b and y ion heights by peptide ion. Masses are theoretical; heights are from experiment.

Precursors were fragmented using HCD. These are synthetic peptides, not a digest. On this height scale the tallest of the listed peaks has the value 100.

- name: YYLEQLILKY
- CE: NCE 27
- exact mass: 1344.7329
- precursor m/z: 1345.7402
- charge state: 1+
|mass|RA|assignment|
|:---|:---|:---|
|310.176|4|y2|
|327.134|7|b2|
|423.260|3|y3|
|440.218|12|b3|
|536.344|6|y4|
|569.261|13|b4|
|649.428|11|y5|
|697.319|30|b5|
|777.487|7|y6|
|810.403|100|b6|
|923.487|86|b7|
|1019.614|6|y8|
|1036.571|34|b8|
|1164.666|10|b9|
|1182.677|6|y9|

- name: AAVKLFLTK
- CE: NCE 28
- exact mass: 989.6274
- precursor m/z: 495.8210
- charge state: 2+
|mass|RA|assignment|
|:---|:---|:---|
|143.081|28|b2|
|147.113|47|y1|
|242.150|13|b3|
|248.160|42|y2|
|361.245|12|y3|
|370.245|5|b4|
|375.250|21|y6^2|
|422.768|2|b8^2|
|424.784|79|y7^2|
|460.302|49|y8^2|
|483.329|15|b5|
|508.313|30|y4|
|621.397|75|y5|
|630.397|21|b6|
|743.481|32|b7|
|749.492|100|y6|
|844.529|18|b8|
|848.560|51|y7|
|919.598|7|y8|

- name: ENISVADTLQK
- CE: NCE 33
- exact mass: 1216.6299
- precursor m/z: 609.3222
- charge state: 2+
|mass|RA|assignment|
|:---|:---|:---|
|147.113|8|y1|
|244.093|85|b2|
|275.171|20|y2|
|357.177|10|b3|
|387.721|1|y7^2|
|388.255|12|y3|
|444.209|3|b4|
|489.303|25|y4|
|543.277|1|b5|
|604.330|22|y5|
|675.367|88|y6|
|774.436|43|y7|
|830.389|1|b8|
|861.468|100|y8|
|974.552|20|y9|

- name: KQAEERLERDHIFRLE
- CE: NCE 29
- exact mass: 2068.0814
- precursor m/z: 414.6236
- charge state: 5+
|mass|RA|assignment|
|:---|:---|:---|
|110.071|13|immonium H|
|148.060|9|y1|
|261.145|2|y2|
|328.198|1|b3|
|339.203|13|y5^2|
|362.533|1|y8^3|
|407.732|2|y6^2|
|417.246|24|y3|
|419.218|7|b10^3|
|457.241|3|b4|
|464.904|28|b11^3|
|465.246|17|y7^2|
|495.276|3|y11^3|
|502.599|2|b12^3|
|538.290|13|y12^3|
|564.314|100|y4|
|581.304|17|y13^3|
|604.983|9|y14^3|
|628.323|8|b10^2|
|677.398|13|y5|
|696.853|2|b11^2|
|814.457|2|y6|

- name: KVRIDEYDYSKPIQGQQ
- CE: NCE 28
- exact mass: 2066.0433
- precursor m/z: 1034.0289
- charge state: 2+
|mass|RA|assignment|
|:---|:---|:---|
|147.076|6|y1|
|275.135|4|y2|
|332.156|3|y3|
|384.272|3|b3|
|460.215|22|y4|
|612.383|24|b5|
|670.352|100|y6|
|699.357|8|b11^2|
|741.425|9|b6|
|747.883|5|b12^2|
|798.447|10|y7|
|804.425|5|b13^2|
|868.454|39|b14^2|
|885.479|10|y8|
|896.965|9|b15^2|
|904.489|7|b7|
|920.447|6|y15^2|
|960.994|61|b16^2|
|969.981|18|y16^2|
|1019.516|41|b8|
|1048.542|20|y9|
|1163.569|3|y10|
|1182.579|8|b9|
|1269.611|7|b10|
|1326.632|3|y11|
|1397.706|47|b11|
|1455.675|4|y12|

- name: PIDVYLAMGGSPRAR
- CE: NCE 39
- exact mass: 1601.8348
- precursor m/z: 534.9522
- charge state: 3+
|mass|RA|assignment|
|:---|:---|:---|
|175.119|100|y1|
|211.144|70|b2|
|250.159|7|y4^2|
|322.185|20|y6^2|
|326.171|70|b3|
|416.216|24|y8^2|
|451.735|37|y9^2|
|508.277|41|y10^2|
|589.809|55|y11^2|
|639.343|44|y12^2|
|679.350|11|b13^2|
|696.856|79|y13^2|
|700.385|22|y7|
|753.398|44|y14^2|
|902.463|27|y9|
|1015.547|10|y10|

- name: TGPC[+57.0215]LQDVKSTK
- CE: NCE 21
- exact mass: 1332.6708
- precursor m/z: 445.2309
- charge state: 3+
|mass|RA|assignment|
|:---|:---|:---|
|147.113|3|y1|
|159.076|27|b2|
|281.682|27|y5^2|
|335.193|3|y3|
|339.195|2|y6^2|
|403.224|5|y7^2|
|416.160|2|b4|
|459.766|7|y8^2|
|463.287|4|y4|
|529.244|2|b5|
|539.782|13|y9^2|
|562.356|2|y5|
|588.308|100|y10^2|
|594.290|1|b11^2|
|616.819|39|y11^2|
|677.383|5|y6|
|772.329|7|b7|
|805.441|1|y7|
|918.525|1|y8|

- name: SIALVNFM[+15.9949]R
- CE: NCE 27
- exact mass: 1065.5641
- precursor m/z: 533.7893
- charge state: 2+
|mass|RA|assignment|
|:---|:---|:---|
|175.119|3|y1|
|201.123|51|b2|
|272.160|54|b3|
|322.154|3|y2|
|341.671|5|y5^2|
|385.245|14|b4|
|398.213|5|y6^2|
|433.731|8|y7^2|
|469.223|7|y3|
|484.313|1|b5|
|490.273|1|y8^2|
|583.266|44|y4|
|682.334|63|y5|
|795.418|33|y6|
|866.455|100|y7|

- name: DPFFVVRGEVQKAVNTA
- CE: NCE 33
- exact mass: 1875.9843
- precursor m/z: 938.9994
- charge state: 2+
|mass|RA|assignment|
|:---|:---|:---|
|191.103|11|y2|
|213.087|32|b2|
|305.146|12|y3|
|360.155|63|b3|
|404.214|4|y4|
|475.251|4|y5|
|507.224|35|b4|
|524.267|7|b9^2|
|573.801|5|b10^2|
|603.346|18|y6|
|606.292|24|b5|
|636.357|3|y12^2|
|637.830|13|b11^2|
|701.878|13|b12^2|
|705.361|7|b6|
|731.405|7|y7|
|737.396|100|b13^2|
|759.425|4|y14^2|
|786.930|45|b14^2|
|830.473|3|y8|
|832.960|4|y15^2|
|843.952|14|b15^2|
|861.462|17|b7|
|881.486|68|y16^2|
|894.476|4|b16^2|
|918.483|2|b8|
|1016.537|3|y10|
|1047.526|26|b9|
|1146.594|36|b10|
|1172.638|7|y11|
|1271.707|6|y12|
|1274.653|59|b11|
|1370.775|9|y13|
|1402.748|20|b12|
|1473.785|11|b13|
|1517.844|5|y14|
|1572.853|6|b14|

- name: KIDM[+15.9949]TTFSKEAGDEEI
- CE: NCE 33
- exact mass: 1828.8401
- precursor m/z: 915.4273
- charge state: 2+
|mass|RA|assignment|
|:---|:---|:---|
|132.102|37|y1|
|242.186|23|b2|
|357.213|73|b3|
|504.249|26|b4|
|634.813|31|b11^2|
|706.344|33|b6|
|720.837|72|b13^2|
|785.359|46|b14^2|
|849.880|28|b15^2|
|853.412|100|b7|
|890.410|33|y8|
|940.444|42|b8|
|977.442|38|y9|
|1068.539|33|b9|
|1225.558|35|y11|

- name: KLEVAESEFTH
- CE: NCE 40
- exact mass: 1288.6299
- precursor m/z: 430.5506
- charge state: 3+
|mass|RA|assignment|
|:---|:---|:---|
|129.066|1|y2^2|
|156.077|100|y1|
|202.600|1|y3^2|
|242.186|3|b2|
|257.124|20|y2|
|371.229|8|b3|
|379.208|1|b7^2|
|404.193|8|y3|
|470.297|8|b4|
|533.235|2|y4|
|541.334|5|b5|
|620.267|2|y5|
|670.377|1|b6|
|749.310|1|y6|
|757.409|1|b7|